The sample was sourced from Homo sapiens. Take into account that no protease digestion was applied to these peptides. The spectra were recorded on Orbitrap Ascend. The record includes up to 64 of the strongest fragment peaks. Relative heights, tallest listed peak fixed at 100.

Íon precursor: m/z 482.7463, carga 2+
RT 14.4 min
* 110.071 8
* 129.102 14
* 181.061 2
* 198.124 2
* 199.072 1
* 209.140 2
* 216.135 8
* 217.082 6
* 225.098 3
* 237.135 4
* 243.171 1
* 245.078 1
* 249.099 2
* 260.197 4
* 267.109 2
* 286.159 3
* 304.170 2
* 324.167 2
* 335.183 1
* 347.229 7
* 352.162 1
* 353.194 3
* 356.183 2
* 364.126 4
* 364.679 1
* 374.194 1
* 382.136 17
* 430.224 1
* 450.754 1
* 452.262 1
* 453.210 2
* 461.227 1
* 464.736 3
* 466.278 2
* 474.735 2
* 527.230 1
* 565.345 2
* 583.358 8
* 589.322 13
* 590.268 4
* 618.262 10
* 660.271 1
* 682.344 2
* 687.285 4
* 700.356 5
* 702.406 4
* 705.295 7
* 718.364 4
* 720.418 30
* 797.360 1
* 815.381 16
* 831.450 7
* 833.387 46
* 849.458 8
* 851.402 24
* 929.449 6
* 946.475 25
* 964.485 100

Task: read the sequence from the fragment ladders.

The 2+ precursor ion, m/z 482.7463, has neutral mass 963.478 Da.

y series from the C-terminal end, starting value H2O + H+ (19.018):
y2 260.197: +241.179 = a gap, perhaps K + L/I
y3 347.229: +87.032 = S
y5 583.358: +236.129 = a gap, perhaps H + V
y6 720.418: +137.060 = H
y7 849.458: +129.040 = E
Gap from the last y ion to MH+: 115.03 = D

b ladder, starting at 1.007 for a proton, read from the N-terminus:
b2 245.078: +244.071 = a gap, perhaps D + E, or M(+15.99) + P
b3 382.136: +137.058 = H
b5 618.262: +236.126 = a gap, perhaps H + V
b6 705.295: +87.033 = S
b7 833.387: +128.092 = K
Delta mass, final b ion to full peptide (MH+ minus water): 113.09 = L/I

Partial sequence: DEH[236.126 Da]SKL. Mass does not tell L from I, so L stands for either.

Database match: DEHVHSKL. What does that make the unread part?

236.126 = VH (calculated 236.127)
Its calculated mass is 963.477 Da, and the precursor gives 963.478.

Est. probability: 0.99
Assigned peaks:
110.071	H immonium
198.124	int. SK-H2O
209.140	int. HV-CO
216.135	int. SK
217.082	a2
225.098	int. HS
237.135	int. HV
243.171	y2-NH3
245.078	b2
249.099	int. EH-H2O
260.197	y2
267.109	int. EH
324.167	int. VHS
335.183	int. HSK-H2O
347.229	y3
353.194	int. HSK
364.126	b3-H2O
374.194	int. HVH
382.136	b3
452.262	int. VHSK
461.227	int. HVHS
466.278	y4-H2O
565.345	y5-H2O
583.358	y5
590.268	a5
618.262	b5
687.285	b6-H2O
702.406	y6-H2O
705.295	b6
720.418	y6
815.381	b7-H2O
831.450	y7-H2O
833.387	b7
849.458	y7
964.485	precursor